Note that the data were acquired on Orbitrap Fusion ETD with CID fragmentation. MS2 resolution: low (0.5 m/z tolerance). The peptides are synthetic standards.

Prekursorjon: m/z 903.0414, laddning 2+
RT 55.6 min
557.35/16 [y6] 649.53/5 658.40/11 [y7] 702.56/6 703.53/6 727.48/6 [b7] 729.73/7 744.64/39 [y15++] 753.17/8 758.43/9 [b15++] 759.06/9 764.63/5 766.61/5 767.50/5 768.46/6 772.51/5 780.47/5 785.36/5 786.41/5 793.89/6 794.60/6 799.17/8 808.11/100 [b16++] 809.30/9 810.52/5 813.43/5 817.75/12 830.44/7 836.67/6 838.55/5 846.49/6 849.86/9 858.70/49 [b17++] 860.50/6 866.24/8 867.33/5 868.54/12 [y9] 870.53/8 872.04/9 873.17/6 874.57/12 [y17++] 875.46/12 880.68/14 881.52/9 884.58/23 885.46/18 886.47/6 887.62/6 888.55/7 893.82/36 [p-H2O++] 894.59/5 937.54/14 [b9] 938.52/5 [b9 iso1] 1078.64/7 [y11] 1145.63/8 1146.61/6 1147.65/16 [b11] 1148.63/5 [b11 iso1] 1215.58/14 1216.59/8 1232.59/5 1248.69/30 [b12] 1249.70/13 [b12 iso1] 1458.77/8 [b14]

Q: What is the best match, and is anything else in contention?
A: GLFPGVRPLPITPIGVTA
ID confidence: 99%
Also possible: none in contention

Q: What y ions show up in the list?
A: y6, y7, y9, y11, y15 and y17.

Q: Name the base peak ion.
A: The peak at m/z 808.11 is assigned to b16++, which represents the first 16 residues (GLFPGVRPLPITPIGV), charge 2+.